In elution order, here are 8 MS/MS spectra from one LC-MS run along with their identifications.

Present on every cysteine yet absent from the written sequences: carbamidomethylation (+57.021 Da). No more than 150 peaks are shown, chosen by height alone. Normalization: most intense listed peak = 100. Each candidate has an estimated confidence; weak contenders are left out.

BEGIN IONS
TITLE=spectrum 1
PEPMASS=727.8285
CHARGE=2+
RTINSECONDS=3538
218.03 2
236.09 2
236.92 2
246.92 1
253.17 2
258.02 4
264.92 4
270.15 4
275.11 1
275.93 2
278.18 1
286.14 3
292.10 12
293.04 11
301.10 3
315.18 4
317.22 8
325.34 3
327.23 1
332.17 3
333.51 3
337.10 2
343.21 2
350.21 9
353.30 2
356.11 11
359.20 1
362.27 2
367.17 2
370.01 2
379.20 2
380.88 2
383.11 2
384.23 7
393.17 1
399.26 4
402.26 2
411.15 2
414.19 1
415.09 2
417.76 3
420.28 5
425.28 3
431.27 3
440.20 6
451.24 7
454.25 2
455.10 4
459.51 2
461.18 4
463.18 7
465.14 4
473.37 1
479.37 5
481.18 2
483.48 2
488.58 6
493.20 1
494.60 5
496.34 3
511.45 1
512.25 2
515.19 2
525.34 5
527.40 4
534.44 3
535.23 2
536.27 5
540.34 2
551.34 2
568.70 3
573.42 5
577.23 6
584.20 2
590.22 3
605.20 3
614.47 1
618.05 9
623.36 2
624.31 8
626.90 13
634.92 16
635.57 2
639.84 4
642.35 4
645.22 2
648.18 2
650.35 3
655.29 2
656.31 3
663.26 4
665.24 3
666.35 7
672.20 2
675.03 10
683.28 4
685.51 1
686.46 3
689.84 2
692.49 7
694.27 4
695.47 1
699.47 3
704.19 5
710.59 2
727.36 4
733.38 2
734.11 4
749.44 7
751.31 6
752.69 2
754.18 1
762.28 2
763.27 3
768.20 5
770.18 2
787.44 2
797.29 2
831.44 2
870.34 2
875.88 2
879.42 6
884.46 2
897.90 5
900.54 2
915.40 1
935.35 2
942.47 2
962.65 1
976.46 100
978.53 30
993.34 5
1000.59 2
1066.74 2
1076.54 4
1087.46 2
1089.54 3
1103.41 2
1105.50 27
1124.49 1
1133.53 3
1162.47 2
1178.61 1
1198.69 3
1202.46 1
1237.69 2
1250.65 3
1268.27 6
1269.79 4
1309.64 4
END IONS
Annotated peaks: 463.18 (y4), 623.36 (y5 +C), 751.31 (y6 +Q), 879.42 (y7 +Q), 976.46 (y8 +P), 1105.50 (y9 +Q[Deamidated]), 634.92 (y10^2 +Y), 350.21 (b3 +SVY), 315.18 (y3-NH3), 461.18 (b4-H2O), 451.24 (a4)
Rank 1: SVYQ[Deamidated]PQQCMNAK
P(correct): 99%
Could also be: nothing close
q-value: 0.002

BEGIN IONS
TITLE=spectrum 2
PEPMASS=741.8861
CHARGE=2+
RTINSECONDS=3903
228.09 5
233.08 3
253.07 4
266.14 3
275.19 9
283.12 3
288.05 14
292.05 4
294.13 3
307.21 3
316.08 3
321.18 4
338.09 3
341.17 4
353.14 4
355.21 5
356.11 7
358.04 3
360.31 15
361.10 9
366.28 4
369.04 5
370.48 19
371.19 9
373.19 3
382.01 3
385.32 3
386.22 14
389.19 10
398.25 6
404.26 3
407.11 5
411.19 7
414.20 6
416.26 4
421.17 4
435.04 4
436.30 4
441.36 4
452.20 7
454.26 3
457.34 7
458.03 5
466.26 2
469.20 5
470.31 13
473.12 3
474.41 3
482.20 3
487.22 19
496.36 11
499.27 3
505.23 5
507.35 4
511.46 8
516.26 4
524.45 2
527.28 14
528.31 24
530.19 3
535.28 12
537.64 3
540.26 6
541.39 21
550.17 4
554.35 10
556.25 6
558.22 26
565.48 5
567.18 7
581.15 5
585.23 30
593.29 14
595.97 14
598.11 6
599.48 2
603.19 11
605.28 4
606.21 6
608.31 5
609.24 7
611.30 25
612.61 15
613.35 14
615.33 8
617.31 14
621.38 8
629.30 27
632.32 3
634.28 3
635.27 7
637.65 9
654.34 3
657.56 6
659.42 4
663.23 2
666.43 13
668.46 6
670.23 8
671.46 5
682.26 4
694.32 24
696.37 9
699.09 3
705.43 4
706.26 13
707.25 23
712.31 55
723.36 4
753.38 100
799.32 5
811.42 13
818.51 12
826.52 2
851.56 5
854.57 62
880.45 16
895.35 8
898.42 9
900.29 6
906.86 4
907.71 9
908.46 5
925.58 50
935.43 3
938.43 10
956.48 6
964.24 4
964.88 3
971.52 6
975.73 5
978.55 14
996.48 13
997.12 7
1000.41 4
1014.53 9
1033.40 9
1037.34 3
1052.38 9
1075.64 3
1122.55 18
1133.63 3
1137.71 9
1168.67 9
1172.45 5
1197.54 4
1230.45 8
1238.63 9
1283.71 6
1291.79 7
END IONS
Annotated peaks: 389.19 (y3 +AE[Methyl]R), 585.23 (y5 +PV), 753.38 (y7 +PA), 854.57 (y8 +T), 925.58 (y9 +A), 996.48 (y10 +A), 1168.67 (y12 +TA), 1283.71 (y13 +D), 416.26 (b5), 487.22 (b6 +A), 558.22 (b7 +A), 629.30 (b8 +A), 898.42 (b11 +TPA), 371.19 (y3-H2O), 470.31 (y4-H2O), 398.25 (b5-H2O), 469.20 (b6-H2O), 540.26 (b7-H2O), 611.30 (b8-H2O), 712.31 (b9-H2O), 880.45 (b11-H2O)
Rank 1: GAADTAAATPAPVAE[Methyl]R
P(correct): 85%
Could also be: nothing close
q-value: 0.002

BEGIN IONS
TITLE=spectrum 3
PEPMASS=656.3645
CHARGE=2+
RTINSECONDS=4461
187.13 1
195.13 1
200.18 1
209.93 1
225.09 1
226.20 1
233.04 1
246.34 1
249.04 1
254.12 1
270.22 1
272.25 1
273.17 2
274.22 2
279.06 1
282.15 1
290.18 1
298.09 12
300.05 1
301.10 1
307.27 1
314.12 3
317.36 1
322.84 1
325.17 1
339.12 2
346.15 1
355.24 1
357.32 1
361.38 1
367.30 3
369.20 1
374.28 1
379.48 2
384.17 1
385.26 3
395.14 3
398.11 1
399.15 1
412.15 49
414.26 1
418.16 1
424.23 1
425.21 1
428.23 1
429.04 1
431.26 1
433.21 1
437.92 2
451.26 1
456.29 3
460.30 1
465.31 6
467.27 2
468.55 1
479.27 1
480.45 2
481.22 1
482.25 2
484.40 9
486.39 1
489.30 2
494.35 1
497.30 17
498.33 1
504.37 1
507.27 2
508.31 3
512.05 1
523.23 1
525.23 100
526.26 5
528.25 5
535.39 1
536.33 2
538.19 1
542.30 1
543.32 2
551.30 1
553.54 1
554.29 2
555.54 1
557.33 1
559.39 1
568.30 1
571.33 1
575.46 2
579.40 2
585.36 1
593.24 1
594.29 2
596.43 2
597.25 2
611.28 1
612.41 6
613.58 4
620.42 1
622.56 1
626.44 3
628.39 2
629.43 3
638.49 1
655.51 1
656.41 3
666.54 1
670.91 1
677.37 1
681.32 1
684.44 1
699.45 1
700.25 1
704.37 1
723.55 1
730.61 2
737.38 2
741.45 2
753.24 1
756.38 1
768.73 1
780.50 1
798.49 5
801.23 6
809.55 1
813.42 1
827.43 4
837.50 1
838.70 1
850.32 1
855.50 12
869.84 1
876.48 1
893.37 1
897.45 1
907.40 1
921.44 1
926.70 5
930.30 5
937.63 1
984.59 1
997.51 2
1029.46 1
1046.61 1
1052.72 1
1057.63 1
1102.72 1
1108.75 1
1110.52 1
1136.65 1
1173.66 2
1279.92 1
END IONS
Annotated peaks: 484.40 (y4), 612.41 (y6 +GA), 798.49 (y8 +GE), 855.50 (y9 +G), 997.51 (y11 +AA), 314.12 (b3 +LAE), 385.26 (b4 +A), 456.29 (b5 +A), 827.43 (b10), 367.30 (b4-H2O)
Rank 1: LAEAAGGEGAPVLR with an M+1 precursor
P(correct): 90%
Could also be: nothing close

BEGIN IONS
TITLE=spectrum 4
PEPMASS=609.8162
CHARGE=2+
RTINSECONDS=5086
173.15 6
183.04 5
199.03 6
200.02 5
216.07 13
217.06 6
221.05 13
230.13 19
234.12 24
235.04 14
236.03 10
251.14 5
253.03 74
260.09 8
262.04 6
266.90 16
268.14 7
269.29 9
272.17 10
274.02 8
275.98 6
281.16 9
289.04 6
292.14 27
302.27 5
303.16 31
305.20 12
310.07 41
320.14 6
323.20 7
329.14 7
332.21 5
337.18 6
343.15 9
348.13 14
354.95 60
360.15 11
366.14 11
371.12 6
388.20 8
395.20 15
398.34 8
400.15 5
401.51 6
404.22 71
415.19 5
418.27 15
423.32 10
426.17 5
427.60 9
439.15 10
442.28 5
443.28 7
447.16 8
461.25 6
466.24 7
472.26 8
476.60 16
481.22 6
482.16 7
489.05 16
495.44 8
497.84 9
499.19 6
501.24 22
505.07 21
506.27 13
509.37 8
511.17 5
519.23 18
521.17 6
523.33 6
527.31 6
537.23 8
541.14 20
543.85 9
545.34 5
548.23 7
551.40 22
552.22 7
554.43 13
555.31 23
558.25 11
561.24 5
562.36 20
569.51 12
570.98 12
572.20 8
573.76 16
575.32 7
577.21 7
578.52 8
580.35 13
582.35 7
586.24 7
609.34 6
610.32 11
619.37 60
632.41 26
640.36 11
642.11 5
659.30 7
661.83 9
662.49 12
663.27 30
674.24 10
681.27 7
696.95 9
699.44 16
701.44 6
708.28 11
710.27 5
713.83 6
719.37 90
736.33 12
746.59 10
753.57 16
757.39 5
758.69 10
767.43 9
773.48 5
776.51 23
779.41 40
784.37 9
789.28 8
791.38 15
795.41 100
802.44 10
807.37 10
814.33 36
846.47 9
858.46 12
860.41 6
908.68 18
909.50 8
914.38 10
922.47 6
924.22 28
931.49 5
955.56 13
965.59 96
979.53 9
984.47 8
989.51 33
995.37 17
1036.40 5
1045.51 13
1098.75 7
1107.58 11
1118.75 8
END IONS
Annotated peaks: 234.12 (y2 +SK), 305.20 (y3 +A), 404.22 (y4 +V), 519.23 (y5 +D), 260.09 (y5^2), 632.41 (y6 +L), 795.41 (y7 +Y), 398.34 (y7^2), 965.59 (y9 +GL), 253.03 (b2 +DH), 310.07 (b3 +G), 423.32 (b4 +L), 586.24 (b5 +Y), 814.33 (b7 +LD), 984.47 (b9 +VA), 216.07 (y2-H2O), 501.24 (y5-H2O), 292.14 (b3-H2O), 681.27 (b6-H2O), 395.20 (a4)
Rank 1: DHGLYLDVASK with an M+1 precursor
P(correct): 99%
Could also be: nothing close
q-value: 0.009

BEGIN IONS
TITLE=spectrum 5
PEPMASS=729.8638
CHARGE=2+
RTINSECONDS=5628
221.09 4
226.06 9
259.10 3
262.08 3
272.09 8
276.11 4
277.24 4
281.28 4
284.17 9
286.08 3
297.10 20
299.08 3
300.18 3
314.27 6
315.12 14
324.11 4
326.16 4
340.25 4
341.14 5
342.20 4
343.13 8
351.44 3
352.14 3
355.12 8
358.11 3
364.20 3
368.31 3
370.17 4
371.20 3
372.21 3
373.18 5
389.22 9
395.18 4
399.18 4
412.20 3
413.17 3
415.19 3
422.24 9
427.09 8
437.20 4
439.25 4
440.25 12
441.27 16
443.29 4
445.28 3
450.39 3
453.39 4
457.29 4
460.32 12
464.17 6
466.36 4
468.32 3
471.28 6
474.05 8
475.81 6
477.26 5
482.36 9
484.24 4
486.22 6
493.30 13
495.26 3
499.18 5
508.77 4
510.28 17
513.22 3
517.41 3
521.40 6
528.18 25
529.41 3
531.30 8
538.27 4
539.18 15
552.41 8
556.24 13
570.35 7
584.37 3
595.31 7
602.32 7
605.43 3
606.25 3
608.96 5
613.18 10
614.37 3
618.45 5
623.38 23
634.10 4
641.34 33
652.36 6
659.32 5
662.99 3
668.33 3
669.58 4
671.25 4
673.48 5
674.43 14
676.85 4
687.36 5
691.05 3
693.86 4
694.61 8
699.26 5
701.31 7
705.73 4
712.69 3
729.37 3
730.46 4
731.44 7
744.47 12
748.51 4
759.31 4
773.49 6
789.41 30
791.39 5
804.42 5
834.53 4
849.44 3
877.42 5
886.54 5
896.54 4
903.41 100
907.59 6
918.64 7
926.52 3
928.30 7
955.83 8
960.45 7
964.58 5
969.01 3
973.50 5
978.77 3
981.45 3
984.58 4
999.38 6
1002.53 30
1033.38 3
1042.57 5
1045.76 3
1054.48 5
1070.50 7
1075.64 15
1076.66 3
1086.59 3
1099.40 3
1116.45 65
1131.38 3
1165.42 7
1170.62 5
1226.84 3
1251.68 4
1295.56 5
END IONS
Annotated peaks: 276.11 (y2 +EK), 389.22 (y3 +L), 460.32 (y4 +A), 531.30 (y5 +A), 674.43 (y6 +E[Methyl]), 789.41 (y7 +D), 903.41 (y8 +N), 1002.53 (y9 +V), 1116.45 (y10 +N), 694.61 (y13^2 +DGV), 343.13 (b4), 457.29 (b5 +N), 556.24 (b6 +V), 928.30 (b9 +NDE[Methyl]), 999.38 (b10 +A), 1070.50 (b11 +A), 259.10 (y2-NH3), 372.21 (y3-NH3), 226.06 (b3-H2O), 439.25 (b5-H2O), 440.25 (b5-NH3), 538.27 (b6-H2O), 539.18 (b6-NH3), 981.45 (b10-H2O), 1295.56 (b13-NH3), 315.12 (a4), 528.18 (a6)
Rank 1: ADGVNVNDE[Methyl]AALEK
P(correct): 90%
Could also be: nothing close
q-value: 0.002

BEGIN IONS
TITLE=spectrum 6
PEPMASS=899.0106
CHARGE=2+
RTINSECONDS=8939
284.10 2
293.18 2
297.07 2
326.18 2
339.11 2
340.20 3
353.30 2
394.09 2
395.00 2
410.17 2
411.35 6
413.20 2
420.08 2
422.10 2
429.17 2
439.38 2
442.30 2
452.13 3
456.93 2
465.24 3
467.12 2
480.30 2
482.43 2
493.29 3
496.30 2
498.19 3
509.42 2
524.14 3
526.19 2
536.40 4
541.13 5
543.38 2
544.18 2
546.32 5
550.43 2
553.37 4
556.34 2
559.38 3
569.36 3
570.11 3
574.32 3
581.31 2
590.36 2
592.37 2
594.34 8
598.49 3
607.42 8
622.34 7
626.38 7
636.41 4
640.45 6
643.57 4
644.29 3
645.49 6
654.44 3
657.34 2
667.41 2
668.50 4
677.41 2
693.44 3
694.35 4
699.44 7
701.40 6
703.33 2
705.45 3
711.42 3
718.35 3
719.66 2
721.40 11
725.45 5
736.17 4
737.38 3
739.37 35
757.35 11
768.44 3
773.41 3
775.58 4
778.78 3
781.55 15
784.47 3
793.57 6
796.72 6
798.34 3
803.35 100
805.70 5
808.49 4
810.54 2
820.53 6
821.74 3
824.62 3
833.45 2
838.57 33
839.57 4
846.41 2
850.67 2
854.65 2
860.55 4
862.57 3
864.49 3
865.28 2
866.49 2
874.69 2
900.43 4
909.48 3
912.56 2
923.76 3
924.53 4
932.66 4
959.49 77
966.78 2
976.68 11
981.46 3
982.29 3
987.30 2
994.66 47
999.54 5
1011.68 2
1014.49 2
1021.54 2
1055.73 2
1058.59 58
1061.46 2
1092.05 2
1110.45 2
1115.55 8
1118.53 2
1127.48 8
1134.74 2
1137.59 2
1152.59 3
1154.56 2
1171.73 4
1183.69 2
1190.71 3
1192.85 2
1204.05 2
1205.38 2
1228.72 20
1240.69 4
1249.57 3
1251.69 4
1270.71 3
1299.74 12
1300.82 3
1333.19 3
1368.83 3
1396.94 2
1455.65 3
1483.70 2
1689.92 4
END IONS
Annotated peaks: 465.24 (y4), 536.40 (y5 +A), 607.42 (y6 +A), 803.35 (y8 +PV), 959.49 (y10 +GV), 1058.59 (y11 +V), 1171.73 (y12 +I), 1228.72 (y13 +G), 1299.74 (y14 +A), 757.35 (y16^2 +DV), 569.36 (b6), 626.38 (b7 +G), 739.37 (b8 +I), 838.57 (b9 +V), 994.66 (b11 +GV), 1190.71 (b13 +PV), 721.40 (b8-H2O), 820.53 (b9-H2O), 976.68 (b11-H2O), 711.42 (a8), 810.54 (a9), 839.57 (b9 isotope), 1300.82 (y14 isotope)
Rank 1: LVADVAGIVGVPVAAGCTK
P(correct): 99%
Could also be: nothing close
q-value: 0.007

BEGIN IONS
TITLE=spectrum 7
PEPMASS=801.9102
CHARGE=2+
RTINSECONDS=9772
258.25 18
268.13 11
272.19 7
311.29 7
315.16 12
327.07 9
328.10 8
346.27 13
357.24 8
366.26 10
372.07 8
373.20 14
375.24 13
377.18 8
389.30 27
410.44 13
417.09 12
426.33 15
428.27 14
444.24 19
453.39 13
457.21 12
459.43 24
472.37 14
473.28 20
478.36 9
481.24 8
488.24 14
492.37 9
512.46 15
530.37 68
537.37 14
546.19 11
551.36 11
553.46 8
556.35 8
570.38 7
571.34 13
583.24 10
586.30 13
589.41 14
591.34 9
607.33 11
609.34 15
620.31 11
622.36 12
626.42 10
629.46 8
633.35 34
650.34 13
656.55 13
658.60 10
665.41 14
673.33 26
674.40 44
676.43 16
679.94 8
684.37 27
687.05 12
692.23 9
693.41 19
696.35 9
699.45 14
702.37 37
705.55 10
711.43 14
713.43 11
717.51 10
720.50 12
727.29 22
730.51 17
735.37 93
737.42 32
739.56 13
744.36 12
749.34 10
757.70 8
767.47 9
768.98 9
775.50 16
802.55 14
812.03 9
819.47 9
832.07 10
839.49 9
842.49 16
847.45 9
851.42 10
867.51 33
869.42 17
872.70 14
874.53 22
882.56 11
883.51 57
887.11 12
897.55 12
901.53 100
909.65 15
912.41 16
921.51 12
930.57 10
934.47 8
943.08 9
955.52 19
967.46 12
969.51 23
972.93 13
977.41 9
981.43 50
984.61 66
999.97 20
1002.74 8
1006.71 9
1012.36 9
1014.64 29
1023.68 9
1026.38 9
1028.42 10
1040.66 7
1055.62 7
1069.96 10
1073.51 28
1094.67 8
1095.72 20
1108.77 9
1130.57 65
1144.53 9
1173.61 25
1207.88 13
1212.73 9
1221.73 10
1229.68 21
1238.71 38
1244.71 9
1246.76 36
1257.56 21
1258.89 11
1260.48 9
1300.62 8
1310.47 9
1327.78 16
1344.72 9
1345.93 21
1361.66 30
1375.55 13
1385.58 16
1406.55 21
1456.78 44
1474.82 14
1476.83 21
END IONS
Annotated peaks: 346.27 (y3 +AQK), 459.43 (y4 +L), 530.37 (y5 +A), 901.53 (y8 +DLE[Methyl]), 1014.64 (y9 +I), 258.25 (b2 +AW), 373.20 (b3 +D), 488.24 (b4 +D), 589.41 (b5 +T), 702.37 (b6 +I), 1073.51 (b9 +DLE[Methyl]), 1144.53 (b10 +A), 1257.56 (b11 +L), 1456.78 (b13 +AQ), 1212.73 (y11-H2O), 571.34 (b5-H2O), 684.37 (b6-H2O), 912.41 (b8-H2O), 1055.62 (b9-H2O), 674.40 (a6)
Rank 1: AWDDTIDLE[Methyl]ALAQK
P(correct): 90%
Could also be: nothing close
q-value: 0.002

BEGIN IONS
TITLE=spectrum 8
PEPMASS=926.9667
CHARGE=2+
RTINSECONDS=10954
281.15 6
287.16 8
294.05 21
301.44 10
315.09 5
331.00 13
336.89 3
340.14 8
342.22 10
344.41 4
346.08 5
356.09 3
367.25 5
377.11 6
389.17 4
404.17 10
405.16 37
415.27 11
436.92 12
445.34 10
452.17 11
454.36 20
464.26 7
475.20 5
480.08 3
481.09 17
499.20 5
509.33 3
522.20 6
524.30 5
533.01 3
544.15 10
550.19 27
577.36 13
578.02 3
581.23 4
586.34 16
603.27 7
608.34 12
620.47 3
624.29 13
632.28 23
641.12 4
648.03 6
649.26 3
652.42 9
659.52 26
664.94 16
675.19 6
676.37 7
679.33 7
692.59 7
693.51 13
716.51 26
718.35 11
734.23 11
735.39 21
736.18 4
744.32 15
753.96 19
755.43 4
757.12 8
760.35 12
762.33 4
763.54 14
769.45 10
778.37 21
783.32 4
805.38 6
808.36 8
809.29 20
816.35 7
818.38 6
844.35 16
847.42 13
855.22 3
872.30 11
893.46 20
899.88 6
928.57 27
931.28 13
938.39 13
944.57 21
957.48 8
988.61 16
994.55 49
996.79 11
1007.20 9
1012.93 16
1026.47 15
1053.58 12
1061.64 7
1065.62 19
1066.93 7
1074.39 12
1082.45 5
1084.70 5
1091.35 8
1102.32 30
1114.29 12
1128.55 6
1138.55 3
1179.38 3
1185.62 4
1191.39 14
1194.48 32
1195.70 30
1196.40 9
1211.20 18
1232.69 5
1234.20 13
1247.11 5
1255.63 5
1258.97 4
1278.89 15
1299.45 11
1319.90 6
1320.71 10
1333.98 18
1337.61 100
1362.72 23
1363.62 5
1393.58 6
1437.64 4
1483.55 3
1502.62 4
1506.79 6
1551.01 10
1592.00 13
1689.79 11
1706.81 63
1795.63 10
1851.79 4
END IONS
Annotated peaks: 404.17 (y4), 475.20 (y5 +A), 734.23 (y7 +QM), 847.42 (y8 +I), 994.55 (y9 +F), 1065.62 (y10 +A), 1194.48 (y11 +E), 1337.61 (y12 +E[Methyl]), 1551.01 (y14 +NV), 659.52 (b6), 1706.81 (b16), 1320.71 (y12-NH3), 499.20 (b5-NH3), 1689.79 (b16-NH3), 389.17 (a4), 760.35 (a7)
Rank 1: NSTNVE[Methyl]EAFIQMASGIK
P(correct): 85%
Could also be: nothing close
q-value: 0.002

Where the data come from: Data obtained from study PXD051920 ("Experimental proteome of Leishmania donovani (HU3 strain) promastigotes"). The biological source of the sample is Leishmania donovani. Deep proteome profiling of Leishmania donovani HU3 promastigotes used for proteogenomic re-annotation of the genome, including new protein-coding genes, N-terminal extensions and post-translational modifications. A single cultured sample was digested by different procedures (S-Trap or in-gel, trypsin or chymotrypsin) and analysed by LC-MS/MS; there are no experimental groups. The sample: strain: HU3; material: promastigote cells; time: mid-logarithmic growth phase; medium: RPMI with 10% fetal bovine serum and hemin. Proteolytic enzyme: trypsin. These spectra were measured on LTQ Orbitrap Velos. Fragment masses are of low resolution, good to about 0.5 m/z.